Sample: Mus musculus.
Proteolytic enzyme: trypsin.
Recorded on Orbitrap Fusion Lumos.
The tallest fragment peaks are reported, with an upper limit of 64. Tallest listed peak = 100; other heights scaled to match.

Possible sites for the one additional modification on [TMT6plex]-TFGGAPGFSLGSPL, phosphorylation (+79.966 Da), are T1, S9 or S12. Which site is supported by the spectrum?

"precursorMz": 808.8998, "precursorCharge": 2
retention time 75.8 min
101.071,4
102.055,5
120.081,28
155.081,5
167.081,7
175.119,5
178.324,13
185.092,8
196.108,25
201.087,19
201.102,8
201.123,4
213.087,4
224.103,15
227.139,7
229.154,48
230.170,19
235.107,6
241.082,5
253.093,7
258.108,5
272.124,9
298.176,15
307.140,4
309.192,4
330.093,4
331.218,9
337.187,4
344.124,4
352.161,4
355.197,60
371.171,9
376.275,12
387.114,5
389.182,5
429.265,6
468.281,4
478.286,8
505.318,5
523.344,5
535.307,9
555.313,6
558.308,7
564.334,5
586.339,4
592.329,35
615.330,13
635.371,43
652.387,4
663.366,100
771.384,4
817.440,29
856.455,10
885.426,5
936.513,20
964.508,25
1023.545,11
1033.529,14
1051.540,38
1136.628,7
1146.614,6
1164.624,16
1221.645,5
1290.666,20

Answer: S12 ([TMT6plex]-TFGGAPGFSLGS[Phospho]PL). Evidence: b9 at 1051.540, b10 at 1164.624 and b11 at 1221.645. Fits S12. Does not fit S9. On the basis of b4 at 592.329, b5 at 663.366 and b9 at 1051.540, the site that fits is S12, not T1.

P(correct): 0.99
Interpreted peaks:
* 120.081 = imm F
* 155.081 = int PG
* 201.123 = int SL
* 229.154 = y2
* 230.170 = cleaved tag
* 235.107 = int FS
* 298.176 = y3-H3PO4
* 331.218 = b1
* 355.197 = y4-H3PO4
* 389.182 = int PGFS
* 468.281 = y5-H3PO4
* 478.286 = b2
* 535.307 = b3
* 555.313 = y6-H3PO4
* 564.334 = a4
* 592.329 = b4
* 635.371 = a5
* 663.366 = b5
* 817.440 = b7
* 856.455 = y9-H3PO4
* 936.513 = a8
* 964.508 = b8
* 1023.545 = a9
* 1033.529 = b9-H2O
* 1051.540 = b9
* 1136.628 = a10
* 1146.614 = b10-H2O
* 1164.624 = b10
* 1221.645 = b11
* 1290.666 = b12-H3PO4